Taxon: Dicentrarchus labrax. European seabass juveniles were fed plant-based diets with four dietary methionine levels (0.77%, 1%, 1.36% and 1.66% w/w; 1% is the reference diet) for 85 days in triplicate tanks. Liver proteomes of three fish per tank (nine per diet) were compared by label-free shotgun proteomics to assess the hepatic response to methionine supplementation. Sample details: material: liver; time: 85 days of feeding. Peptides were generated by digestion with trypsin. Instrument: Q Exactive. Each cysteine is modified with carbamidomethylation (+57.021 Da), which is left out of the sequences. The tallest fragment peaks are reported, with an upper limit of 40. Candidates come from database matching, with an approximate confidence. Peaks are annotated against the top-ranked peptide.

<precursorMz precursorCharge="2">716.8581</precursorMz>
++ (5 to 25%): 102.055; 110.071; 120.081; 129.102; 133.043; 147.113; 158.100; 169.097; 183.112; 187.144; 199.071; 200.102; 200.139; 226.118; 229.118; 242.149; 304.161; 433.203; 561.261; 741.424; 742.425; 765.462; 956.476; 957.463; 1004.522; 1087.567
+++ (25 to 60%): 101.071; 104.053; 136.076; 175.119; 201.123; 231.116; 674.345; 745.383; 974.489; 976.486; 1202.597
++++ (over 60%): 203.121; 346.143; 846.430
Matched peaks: immonium Q = 101.07, immonium E = 102.06, immonium M = 104.05, y1 = 175.12, int. DL-CO = 201.12, a2 = 203.12, int. DL = 229.12, b2 = 231.12, int. LQ = 242.15, y2 = 304.16, b3 = 346.14, y3 = 433.20, y4 = 561.26, y5 = 674.35, y6 = 745.38, y7 = 846.43, y8-H2O = 956.48, y8-NH3 = 957.46, y8 = 974.49, y9 = 1087.57, y10 = 1202.60
Proposed peptide: MVDLQTALQEER (confidence 0.99)
Molecular formula: C59H101N17O22S; Explained intensity: 69%; Bond coverage: 10 of 11; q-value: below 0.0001; Residues the ladder does not order: M1-V2